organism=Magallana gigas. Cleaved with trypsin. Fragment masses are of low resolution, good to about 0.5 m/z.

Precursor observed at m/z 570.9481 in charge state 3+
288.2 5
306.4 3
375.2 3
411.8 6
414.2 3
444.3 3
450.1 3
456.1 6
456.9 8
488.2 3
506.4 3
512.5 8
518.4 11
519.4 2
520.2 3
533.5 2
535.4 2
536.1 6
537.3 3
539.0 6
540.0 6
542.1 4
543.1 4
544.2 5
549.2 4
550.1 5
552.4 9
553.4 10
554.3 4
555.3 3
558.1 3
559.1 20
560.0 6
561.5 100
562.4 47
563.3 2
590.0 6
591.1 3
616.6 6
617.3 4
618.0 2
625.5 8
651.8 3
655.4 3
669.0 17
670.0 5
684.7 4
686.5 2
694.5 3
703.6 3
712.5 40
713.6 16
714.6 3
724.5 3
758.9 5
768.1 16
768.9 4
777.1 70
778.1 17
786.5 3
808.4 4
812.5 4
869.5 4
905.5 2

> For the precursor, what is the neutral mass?
The value is 1709.822 Da, the product of (m/z − 1.00728) and 3.

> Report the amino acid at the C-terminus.
Lysine [K].

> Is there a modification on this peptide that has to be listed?
No modification to report.

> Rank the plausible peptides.
  SAESSQPSDPISQIHK	almost certain, 99%

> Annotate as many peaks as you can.
y10++ 561.5
y11++ 625.5
y12++ 669.0
y13++ 712.5
y14++ 777.1
y14+++ 518.4
b3 288.2
b4 375.2
y10-H2O++ 552.4
y14-H2O++ 768.1
y14-H2O+++ or y9++ 512.5

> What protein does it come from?
Vitellogenin-6 (CGI_10021817, K1QNA2), residues 833 to 848 (shared; other genes: 1).

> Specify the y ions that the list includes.
y10, y11, y12, y13 and y14.

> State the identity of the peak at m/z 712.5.
At m/z 712.5 the ion is y13++, which denotes the last 13 residues (SSQPSDPISQIHK), charge 2+.